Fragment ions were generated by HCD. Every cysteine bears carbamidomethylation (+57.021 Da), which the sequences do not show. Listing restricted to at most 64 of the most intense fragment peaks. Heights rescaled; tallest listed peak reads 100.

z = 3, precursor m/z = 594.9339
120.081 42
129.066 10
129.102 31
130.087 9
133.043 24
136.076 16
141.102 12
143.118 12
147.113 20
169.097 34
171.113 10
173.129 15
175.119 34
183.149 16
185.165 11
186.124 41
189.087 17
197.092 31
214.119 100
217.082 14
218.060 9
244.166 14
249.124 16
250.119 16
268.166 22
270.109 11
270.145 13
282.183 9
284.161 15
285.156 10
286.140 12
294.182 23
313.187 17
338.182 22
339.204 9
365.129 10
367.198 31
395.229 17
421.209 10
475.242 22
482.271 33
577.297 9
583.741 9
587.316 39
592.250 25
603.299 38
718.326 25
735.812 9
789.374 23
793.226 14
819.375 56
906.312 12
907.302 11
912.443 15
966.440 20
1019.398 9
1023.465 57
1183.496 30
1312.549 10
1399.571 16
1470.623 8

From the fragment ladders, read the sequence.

The precursor sits at m/z 594.9339 with charge 3+, so the neutral mass is 1781.780 Da.

y ions in order from the C-terminus, measured from water plus a proton (19.018):
y1 175.119: +156.101 = R
y2 338.182: +163.063 = Y
y3 475.242: +137.060 = H
y4 603.299: +128.057 = Q
y5 718.326: +115.027 = D
y6 819.375: +101.049 = T
y7 966.440: +147.065 = F
y8 1023.465: +57.025 = G
y9 1183.496: +160.031 = C(+57.02)
y10 1312.549: +129.053 = E
y11 1399.571: +87.022 = S
Interval from the last y ion to the full peptide (MH+): 383.22 = an unassigned stretch

b ions, from the N-terminus, starting at a proton (1.007):
b2 214.119: +213.112 = a gap that could be G + R, or N + V
b3 313.187: +99.068 = V

Joining the ladders at b 313.187 and y 1399.571: 71.04 = A

Together the steps give [213.112 Da]VASECGFTDQHYR, with each open stretch written as its mass.

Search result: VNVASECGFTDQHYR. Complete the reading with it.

Gap 213.112 -> VN (213.111)
Peptide mass: 1781.779 Da (calculated).

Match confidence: 0.99
Matched peaks: 214.119 [b2], 1023.465 [y8], 819.375 [y6], 120.081 [imm(F)], 186.124 [a2], 603.299 [y4], 175.119 [y1], 197.092 [b2-NH3], 367.198 [b4-NH3], 1183.496 [y9], 592.250 [y9(2+)], 718.326 [y5], 133.043 [imm(C(cam))], 475.242 [y3], 338.182 [y2], 966.440 [y7], 313.187 [b3], 189.087 [int. SE-CO], 249.124 [int. FT], 1399.571 [y11], 136.076 [imm(Y)], 217.082 [int. SE], 143.118 [int. VA-CO], 171.113 [int. VA], 1312.549 [y10], 365.129 [int. CGF], 285.156 [int. NVA], 218.060 [int. CG], 583.741 [y9-NH3(2+)], 735.812 [y12(2+)]